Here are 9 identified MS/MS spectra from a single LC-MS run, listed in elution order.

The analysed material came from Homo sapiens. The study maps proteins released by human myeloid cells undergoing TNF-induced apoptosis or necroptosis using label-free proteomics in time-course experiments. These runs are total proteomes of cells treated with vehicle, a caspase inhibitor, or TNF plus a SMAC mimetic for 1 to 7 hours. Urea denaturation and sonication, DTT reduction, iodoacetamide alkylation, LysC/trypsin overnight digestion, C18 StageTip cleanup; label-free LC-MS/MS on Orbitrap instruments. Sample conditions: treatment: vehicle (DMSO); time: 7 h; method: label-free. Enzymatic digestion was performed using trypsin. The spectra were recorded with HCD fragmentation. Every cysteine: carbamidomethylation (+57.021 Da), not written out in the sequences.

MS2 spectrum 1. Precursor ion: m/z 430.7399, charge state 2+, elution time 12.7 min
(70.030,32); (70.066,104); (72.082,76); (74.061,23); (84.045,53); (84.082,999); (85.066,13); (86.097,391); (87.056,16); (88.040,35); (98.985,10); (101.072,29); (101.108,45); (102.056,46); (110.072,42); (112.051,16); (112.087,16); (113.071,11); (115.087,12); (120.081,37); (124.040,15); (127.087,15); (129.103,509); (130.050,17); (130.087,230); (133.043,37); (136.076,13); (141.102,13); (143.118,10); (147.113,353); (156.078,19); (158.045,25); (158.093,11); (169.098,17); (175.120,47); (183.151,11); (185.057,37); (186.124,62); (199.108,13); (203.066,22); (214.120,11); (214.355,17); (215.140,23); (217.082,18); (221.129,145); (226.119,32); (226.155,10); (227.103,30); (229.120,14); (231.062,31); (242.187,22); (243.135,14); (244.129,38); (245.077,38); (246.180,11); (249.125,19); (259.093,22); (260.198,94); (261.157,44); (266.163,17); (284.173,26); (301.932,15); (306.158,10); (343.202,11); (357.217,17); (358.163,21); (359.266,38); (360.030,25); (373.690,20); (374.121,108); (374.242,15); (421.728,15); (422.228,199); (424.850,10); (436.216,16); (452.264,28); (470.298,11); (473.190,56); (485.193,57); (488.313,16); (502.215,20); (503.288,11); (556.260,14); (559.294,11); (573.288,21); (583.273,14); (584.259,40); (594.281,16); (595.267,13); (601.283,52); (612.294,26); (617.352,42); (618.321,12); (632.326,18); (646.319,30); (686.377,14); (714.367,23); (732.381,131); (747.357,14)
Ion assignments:
immonium V 72.082
immonium E-18 84.045
immonium K-17 84.082
immonium L/I 86.097
immonium D 88.040
a1 101.108
immonium E 102.056
y1-18 129.103
y1-17 130.087
y1 147.113
b2-18 226.119
b2-17 227.103
y2-18 242.187
b2 244.129
y2 260.198
int EEV 358.163
y3 359.266
int DEE 374.121
parent-17^2+ 422.228
y4-18 470.298
int DEEV 473.190
b4-17 485.193
y4 488.313
b4 502.215
a5 573.288
b5-18 583.273
b5-17 584.259
b5 601.283
y5 617.352
a6 686.377
b6 714.367
y6 732.381
Sequence: KDEEVLK [99%]

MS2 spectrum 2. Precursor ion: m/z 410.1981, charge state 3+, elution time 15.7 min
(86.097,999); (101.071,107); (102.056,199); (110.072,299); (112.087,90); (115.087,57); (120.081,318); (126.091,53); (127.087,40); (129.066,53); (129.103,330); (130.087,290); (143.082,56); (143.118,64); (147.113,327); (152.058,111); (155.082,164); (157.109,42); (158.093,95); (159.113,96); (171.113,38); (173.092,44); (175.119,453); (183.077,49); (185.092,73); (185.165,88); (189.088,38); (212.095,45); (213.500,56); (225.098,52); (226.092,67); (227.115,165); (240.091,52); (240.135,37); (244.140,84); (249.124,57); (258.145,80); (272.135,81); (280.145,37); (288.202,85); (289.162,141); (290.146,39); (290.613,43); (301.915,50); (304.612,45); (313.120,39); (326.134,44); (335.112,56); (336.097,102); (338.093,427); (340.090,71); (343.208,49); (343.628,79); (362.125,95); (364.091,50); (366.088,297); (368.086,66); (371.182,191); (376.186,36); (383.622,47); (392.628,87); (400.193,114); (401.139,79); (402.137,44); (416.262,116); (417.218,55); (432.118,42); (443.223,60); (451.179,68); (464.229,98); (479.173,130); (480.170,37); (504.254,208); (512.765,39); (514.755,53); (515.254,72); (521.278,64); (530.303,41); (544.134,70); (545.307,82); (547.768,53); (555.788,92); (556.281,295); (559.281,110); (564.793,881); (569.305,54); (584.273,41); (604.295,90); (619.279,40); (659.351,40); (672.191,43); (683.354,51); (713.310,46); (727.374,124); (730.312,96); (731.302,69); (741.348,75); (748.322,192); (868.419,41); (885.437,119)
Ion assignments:
immonium L/I 86.097
a1 102.056
immonium H 110.072
y1-18 129.103
y1-17 130.087
y1 147.113
a2 173.092
b2-18 183.077
y6^2+ 371.182
y3 376.186
y8^2+ 464.229
y9^2+ 514.755
y5 604.295
y6 741.348
Sequence: EATSVHDLNDK [99%]

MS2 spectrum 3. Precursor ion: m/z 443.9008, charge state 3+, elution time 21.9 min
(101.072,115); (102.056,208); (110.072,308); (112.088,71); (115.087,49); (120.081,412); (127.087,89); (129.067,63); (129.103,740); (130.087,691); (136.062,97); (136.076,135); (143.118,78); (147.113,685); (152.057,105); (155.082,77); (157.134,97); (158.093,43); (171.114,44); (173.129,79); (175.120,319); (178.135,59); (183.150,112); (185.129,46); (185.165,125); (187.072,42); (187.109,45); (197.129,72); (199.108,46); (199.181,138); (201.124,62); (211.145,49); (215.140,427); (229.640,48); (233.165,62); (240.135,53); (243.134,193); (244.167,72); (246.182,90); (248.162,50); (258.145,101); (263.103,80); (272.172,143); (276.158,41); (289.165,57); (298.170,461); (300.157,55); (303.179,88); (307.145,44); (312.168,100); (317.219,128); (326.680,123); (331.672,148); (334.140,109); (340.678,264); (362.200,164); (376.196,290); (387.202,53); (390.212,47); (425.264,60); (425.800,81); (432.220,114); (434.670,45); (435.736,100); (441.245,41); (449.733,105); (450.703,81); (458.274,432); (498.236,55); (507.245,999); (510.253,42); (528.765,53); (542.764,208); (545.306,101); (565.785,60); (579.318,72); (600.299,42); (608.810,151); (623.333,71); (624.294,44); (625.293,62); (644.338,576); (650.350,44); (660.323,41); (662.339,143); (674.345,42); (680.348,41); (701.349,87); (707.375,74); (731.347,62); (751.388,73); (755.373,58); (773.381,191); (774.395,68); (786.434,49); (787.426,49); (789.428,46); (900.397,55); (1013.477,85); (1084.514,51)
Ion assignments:
int GA-28 101.072
immonium E 102.056
immonium H 110.072
immonium R-17 112.088
immonium F 120.081
int GA 129.067
y1-18 129.103
y1-17 130.087
int AV-28 143.118
y1 147.113
int AV 171.114
a2 173.129
int DA 187.072
b2 201.124
y2 246.182
int FD 263.103
b5^2+ 312.168
y3 317.219
b6-18^2+ 331.672
int AFD 334.140
b6^2+ 340.678
b7^2+ 376.196
b8^2+ 449.733
b9-18^2+ 498.236
b9^2+ 507.245
b10^2+ 542.764
y5 579.318
y11-17^2+ 600.299
y11^2+ 608.810
b5 623.333
y6 650.350
b6-18 662.339
b6 680.348
y7 707.375
b7 751.388
b9 1013.477
b10 1084.514
Sequence: LSREHGAFDAVK [99%]

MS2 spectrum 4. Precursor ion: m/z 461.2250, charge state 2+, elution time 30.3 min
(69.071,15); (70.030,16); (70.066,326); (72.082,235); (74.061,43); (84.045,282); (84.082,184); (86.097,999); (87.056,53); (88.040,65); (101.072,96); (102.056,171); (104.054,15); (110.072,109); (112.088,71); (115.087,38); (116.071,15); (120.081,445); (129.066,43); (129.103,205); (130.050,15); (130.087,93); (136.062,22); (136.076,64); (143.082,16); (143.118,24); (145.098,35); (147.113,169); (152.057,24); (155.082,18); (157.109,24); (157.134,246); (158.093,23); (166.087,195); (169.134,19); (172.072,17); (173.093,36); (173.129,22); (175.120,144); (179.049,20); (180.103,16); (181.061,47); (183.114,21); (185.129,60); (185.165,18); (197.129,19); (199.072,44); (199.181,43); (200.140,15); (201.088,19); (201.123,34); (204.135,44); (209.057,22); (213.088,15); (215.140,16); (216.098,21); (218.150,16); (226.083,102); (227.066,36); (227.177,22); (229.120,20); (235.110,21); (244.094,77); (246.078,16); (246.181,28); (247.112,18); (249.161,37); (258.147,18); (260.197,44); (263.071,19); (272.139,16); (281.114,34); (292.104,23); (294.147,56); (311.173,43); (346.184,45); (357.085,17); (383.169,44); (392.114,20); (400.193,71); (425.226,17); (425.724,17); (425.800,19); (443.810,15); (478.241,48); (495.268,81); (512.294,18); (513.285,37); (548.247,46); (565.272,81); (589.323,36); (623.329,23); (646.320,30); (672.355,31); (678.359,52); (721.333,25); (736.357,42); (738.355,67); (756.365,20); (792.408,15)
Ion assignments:
immonium E-18 84.045
immonium L/I 86.097
immonium N 87.056
immonium D 88.040
immonium Q 101.072
a1 102.056
immonium R-17 112.088
immonium F 120.081
y1 166.087
a2 216.098
b2-18 226.083
b2-17 227.066
b2 244.094
y2 281.114
int RQD 400.193
b4-18 495.268
int NIRQ 512.294
b4 513.285
y4-17 548.247
y4 565.272
b5-18 623.329
y5 678.359
b6-18 738.355
b6 756.365
y6 792.408
Sequence: ENIRQDF [99%]

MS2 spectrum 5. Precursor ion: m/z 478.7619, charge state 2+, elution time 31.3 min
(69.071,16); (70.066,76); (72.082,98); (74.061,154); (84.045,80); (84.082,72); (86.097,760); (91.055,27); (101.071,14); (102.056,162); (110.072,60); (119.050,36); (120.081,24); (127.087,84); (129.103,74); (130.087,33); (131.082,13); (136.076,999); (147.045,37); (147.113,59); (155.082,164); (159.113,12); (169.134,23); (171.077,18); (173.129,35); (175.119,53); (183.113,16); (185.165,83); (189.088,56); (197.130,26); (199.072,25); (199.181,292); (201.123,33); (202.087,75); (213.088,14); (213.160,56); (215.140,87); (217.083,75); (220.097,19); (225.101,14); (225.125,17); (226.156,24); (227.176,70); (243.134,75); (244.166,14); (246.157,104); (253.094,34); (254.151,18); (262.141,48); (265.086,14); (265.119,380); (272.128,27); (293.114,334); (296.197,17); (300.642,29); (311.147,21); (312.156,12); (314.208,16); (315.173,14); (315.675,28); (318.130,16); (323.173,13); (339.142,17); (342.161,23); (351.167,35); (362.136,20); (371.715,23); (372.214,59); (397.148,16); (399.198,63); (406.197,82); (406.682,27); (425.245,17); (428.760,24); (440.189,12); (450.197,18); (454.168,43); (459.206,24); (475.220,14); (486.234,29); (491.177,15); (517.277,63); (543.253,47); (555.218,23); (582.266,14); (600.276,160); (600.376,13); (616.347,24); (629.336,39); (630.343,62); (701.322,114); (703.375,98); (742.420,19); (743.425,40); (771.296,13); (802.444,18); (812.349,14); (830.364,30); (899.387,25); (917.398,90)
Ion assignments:
immonium P 70.066
immonium V 72.082
a2 127.087
b2 155.082
y1 175.119
a3 226.156
y2 246.157
b3 254.151
b4-18 323.173
y5 517.277
y6 616.347
y7 703.375
y8 802.444
Sequence: GPVSVGVDAR [90%]
Probably co-isolated: YELISETGGSHDK, 3+, precursor 479.23. Ions: y1 147.113, y2 262.141, b2 293.114, y3 399.198, b3 406.197, y4 486.234, y5 543.253, y6 600.276, y7 701.322, y8 830.364, y9 917.398

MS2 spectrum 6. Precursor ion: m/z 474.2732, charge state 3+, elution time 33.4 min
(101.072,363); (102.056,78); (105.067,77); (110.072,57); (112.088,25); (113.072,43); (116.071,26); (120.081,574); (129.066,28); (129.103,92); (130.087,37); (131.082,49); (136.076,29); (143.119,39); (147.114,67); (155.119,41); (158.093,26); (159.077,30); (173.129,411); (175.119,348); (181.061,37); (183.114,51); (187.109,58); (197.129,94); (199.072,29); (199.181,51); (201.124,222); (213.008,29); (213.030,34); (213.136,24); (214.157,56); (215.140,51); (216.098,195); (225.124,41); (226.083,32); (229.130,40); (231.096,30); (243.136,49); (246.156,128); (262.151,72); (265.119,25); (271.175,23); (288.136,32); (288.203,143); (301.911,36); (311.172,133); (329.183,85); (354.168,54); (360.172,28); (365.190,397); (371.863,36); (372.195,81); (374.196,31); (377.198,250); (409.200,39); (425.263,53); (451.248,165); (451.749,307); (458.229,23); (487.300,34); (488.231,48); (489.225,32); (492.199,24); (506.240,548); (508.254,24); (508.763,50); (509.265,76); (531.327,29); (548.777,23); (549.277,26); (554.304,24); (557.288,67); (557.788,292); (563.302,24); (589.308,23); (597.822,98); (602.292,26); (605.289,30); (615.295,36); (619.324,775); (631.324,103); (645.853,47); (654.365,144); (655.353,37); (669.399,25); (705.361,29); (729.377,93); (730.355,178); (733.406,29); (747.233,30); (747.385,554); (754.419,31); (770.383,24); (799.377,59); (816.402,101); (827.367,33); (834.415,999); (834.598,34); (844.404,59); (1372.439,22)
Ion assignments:
immonium E 102.056
immonium H 110.072
immonium R-17 112.088
y1-17 158.093
y1 175.119
a2 199.181
y3^2+ 213.136
y2-17 271.175
y2 288.203
y3 425.263
y4 554.304
y10-17^2+ 589.308
y10^2+ 597.822
y11-17^2+ 645.853
y11^2+ 654.365
b7 754.419
Sequence: ILARGENLEHLR [90%]
Probably co-isolated: ISQLEMAR, 2+, precursor 474.25. Ions: b2 201.124, y2 246.156, b3 329.183, y3 377.198, y4 506.240, y5 619.324, y6 747.385, y7 834.415

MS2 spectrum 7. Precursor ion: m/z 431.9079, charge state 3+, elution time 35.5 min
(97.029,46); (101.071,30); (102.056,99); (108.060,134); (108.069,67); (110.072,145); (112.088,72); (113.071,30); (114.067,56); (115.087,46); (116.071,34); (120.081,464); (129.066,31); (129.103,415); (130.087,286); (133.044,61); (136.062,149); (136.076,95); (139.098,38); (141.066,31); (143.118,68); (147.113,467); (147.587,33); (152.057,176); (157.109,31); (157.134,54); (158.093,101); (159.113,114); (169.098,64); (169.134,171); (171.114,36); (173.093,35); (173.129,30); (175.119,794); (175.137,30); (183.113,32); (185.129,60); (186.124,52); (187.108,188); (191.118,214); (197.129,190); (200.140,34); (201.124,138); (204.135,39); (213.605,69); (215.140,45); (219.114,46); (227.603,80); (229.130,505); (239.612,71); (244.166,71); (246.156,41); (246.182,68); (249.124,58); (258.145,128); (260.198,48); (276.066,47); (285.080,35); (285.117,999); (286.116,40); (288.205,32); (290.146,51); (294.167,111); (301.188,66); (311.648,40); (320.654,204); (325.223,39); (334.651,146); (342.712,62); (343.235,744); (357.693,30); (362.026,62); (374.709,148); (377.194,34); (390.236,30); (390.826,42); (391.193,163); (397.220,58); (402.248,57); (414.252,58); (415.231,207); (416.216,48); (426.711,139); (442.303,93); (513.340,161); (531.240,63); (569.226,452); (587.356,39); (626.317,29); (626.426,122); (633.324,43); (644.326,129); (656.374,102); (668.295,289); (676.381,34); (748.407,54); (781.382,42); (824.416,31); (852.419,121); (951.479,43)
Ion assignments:
immonium H 110.072
immonium R-17 112.088
y1-18 129.103
y1-17 130.087
immonium C(cam) 133.044
y1 147.113
b2^2+ 147.587
b3^2+ 227.603
y2 246.182
b4^2+ 285.117
b2 294.167
y3-18 325.223
b5^2+ 334.651
y3 343.235
b6^2+ 391.193
b7^2+ 426.711
y4 442.303
y5 513.340
b4 569.226
y6 626.426
b5 668.295
b6 781.382
a7 824.416
b7 852.419
b8 951.479
Sequence: RHCDVLAVPVK [99%]

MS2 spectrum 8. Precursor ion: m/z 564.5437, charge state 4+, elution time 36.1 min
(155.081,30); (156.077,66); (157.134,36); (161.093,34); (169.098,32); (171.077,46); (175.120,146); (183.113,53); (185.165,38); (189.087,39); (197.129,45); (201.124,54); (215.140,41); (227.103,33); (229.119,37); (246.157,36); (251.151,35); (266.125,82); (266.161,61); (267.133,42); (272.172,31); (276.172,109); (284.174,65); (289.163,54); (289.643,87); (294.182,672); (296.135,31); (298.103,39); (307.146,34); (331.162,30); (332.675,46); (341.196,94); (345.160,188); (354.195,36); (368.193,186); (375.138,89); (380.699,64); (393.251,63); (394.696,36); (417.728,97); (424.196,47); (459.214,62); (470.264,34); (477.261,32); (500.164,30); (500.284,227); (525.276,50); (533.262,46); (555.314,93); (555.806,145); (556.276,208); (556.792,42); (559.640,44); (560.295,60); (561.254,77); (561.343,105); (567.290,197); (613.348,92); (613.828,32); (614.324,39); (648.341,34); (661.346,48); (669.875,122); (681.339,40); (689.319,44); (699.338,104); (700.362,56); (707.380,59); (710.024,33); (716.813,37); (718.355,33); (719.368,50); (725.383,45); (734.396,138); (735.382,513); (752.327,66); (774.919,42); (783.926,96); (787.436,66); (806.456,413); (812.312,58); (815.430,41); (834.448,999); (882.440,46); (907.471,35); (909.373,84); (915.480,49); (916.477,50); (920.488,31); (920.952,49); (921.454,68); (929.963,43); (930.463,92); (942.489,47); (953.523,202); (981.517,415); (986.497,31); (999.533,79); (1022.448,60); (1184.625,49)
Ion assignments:
y2-18 266.161
y2 284.174
b3 296.135
b6^2+ 345.160
b7^2+ 394.696
b4 424.196
b8^2+ 459.214
a5 533.262
y9^2+ 556.792
parent-17^4+ 560.295
b5 561.254
y11^2+ 669.875
b6 689.319
y12-18^2+ 725.383
y12^2+ 734.396
y13-18^2+ 774.919
y13^2+ 783.926
y15-18^2+ 907.471
y15^2+ 916.477
b16-18^2+ 920.952
b16-17^2+ 921.454
b16^2+ 929.963
b16^2+ 13C 930.463
b17^2+ 986.497
Sequence: GTHQHQVELIERDEVSLHK [90%]

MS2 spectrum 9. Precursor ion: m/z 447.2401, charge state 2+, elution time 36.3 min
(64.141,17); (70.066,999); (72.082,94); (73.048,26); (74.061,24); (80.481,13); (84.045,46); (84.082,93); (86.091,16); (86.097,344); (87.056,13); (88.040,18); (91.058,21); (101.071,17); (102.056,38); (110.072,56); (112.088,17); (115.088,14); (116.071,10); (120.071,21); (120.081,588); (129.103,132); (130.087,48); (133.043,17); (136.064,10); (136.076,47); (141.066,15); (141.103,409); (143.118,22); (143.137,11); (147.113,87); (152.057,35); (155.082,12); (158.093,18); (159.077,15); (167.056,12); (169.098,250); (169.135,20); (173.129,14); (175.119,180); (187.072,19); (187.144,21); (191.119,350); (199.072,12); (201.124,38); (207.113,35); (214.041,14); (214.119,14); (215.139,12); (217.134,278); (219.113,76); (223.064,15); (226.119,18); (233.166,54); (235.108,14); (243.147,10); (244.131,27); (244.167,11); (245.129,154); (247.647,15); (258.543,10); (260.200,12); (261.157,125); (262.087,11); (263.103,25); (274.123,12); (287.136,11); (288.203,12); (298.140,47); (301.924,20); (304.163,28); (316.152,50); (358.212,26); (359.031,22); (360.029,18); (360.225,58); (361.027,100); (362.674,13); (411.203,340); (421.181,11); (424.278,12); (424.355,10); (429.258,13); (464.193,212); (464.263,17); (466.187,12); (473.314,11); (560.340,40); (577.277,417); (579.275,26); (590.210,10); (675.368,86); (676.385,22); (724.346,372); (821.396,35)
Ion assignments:
immonium V 72.082
immonium K-17 84.082
immonium L/I 86.097
immonium N 87.056
immonium D 88.040
immonium F 120.081
y1-18 129.103
y1-17 130.087
y1 147.113
a2 191.119
b2 219.113
y2-18 243.147
y2-17 244.131
y2 261.157
int DSI-18 298.140
int DSI 316.152
y3 360.225
y4 473.314
y5 560.340
y6 675.368
Sequence: AFDSIVNK [99%]
Probably co-isolated: APFLCER, 2+, precursor 446.72. Ions: b2 169.098, y1 175.119, y2 304.163, y3 464.193, y4 577.277, y5 724.346, y6 821.396